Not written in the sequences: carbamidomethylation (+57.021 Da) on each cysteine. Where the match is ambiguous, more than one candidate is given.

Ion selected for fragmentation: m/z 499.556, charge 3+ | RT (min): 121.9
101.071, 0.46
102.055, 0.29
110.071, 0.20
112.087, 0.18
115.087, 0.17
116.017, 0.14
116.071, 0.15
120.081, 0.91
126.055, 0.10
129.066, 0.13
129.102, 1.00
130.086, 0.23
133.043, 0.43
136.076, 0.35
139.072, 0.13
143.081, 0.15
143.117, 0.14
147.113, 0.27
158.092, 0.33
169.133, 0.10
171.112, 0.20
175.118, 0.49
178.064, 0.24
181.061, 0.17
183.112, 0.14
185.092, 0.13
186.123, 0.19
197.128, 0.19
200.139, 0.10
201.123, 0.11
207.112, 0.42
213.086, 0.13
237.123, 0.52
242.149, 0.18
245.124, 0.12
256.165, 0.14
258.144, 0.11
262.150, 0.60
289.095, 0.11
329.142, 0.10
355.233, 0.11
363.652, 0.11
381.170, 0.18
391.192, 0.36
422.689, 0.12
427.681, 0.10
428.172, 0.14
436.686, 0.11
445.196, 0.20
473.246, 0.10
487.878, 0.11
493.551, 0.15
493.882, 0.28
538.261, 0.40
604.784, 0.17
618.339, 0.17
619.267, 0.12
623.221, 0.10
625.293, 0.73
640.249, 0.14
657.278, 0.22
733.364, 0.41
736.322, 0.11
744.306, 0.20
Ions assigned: 175.118 is y1 | 262.150 is y2 | 391.192 is y3 | 538.261 is y4 | 625.293 is y5 | 604.784 is y10^2 | 289.095 is b2 | 445.196 is b3 | 657.278 is b5 | 329.142 is b5^2 | 744.306 is b6 | 436.686 is b7^2 | 158.092 is y1-17 | 245.124 is y2-17 | 736.322 is y6-17 | 428.172 is b3-17 | 640.249 is b5-17 | 363.652 is b6-18^2 | 427.681 is b7-18^2 | 133.043 is a1 | 493.551 is p-18^3 | 493.882 is p-17^3 | 185.092 is PD-28 internal | 213.086 is PD internal | 101.071 is immonium Q | 102.055 is immonium E | 112.087 is immonium R-17 | 120.081 is immonium F
Ranked matches: {"CQRPDSQSFESR": "99%"}
PTMs: only the fixed ones
Molecular formula: C59H93N21O23S
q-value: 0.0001
Neutral mass: 1495.646 Da
Stretches of unproven order: C1-Q2, P4-D5

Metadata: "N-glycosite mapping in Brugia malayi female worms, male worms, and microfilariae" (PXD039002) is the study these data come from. Species of origin: Brugia malayi. Recorded for this sample: material: whole worms; time: adult male; treatment: PNGase F deglycosylation in 18O water; extract: total tryptic peptides (no enrichment). Digestion was done with trypsin. Run on Q Exactive.